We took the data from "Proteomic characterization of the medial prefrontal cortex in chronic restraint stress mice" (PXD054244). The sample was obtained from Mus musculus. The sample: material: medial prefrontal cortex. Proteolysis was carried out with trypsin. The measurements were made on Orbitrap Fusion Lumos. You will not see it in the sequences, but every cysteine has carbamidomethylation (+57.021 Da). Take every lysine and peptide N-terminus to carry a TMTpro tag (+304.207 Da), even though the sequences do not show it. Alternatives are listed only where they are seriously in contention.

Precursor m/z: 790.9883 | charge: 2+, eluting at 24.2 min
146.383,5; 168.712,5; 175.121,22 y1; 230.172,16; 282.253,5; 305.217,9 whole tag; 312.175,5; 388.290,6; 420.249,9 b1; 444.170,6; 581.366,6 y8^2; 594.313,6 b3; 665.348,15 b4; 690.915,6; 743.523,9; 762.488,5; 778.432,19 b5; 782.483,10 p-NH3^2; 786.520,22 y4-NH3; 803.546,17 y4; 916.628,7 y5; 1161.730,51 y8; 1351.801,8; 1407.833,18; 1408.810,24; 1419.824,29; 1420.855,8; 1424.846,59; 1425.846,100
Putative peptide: DSSALPVKR, high
Elemental formula: C57[13C]14H123N15[15N]4O20; Theoretical neutral mass: 1579.9543 Da; Mass error: +4.9 ppm; Matched intensity: 38%; Bond coverage: 5 of 8; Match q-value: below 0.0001; From protein: DmX-like protein 2 (Dmxl2, Q8BPN8); Location: 2601-2609; Species: Mus musculus; Order not fixed by the main ion series: P6-K8